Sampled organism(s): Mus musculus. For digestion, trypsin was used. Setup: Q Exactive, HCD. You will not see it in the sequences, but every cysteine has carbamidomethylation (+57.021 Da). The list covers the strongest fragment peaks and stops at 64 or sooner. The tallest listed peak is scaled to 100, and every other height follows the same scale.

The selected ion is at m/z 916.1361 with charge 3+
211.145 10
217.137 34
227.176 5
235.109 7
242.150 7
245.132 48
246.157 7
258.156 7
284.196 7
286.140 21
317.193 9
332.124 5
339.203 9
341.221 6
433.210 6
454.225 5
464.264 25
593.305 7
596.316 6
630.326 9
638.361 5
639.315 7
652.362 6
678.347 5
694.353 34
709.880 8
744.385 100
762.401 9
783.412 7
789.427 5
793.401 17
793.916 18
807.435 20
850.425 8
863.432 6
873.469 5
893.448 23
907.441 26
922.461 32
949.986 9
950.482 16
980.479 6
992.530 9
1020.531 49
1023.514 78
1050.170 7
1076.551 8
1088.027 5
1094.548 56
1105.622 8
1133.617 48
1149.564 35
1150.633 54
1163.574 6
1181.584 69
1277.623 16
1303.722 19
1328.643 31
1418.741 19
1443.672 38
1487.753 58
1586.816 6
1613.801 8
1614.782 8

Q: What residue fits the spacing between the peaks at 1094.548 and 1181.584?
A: The two peaks differ by 87.036; this matches serine (S), residue mass 87.032.

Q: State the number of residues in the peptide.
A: Number of residues: 25.

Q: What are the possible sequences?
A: RTPFGAYGGLLK[+42.0106]DFSATDLTEFAAR (90%)

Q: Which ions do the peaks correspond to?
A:
- y9, 1023.514
- y11, 1181.584
- y10, 1094.548
- b10, 1020.531
- b11, 1133.617
- y13, 1443.672
- y6, 694.353
- y8, 922.461
- y12, 1328.643
- b9, 907.441
- y4, 464.264
- int(K[+42.0106]D), 286.140
- y7, 807.435
- b13, 1418.741
- b12, 1303.722
- b7, 793.401
- b24-H2O++, 1277.623
- y3, 317.193
- b6, 630.326
- a10, 992.530
- y14, 1613.801
- y10-H2O, 1076.551
- a11, 1105.622
- b8, 850.425
- b13++, 709.880
- b14++, 783.412
- int(LK[+42.0106]), 284.196
- y2, 246.157
- y5, 593.305
- int(AY), 235.109
- b2, 258.156
- y11-H2O, 1163.574
- b12++, 652.362
- int(GGLL), 341.221
- int(K[+42.0106]DF), 433.210
- int(LL), 227.176
- y7-H2O, 789.427
- b9++, 454.225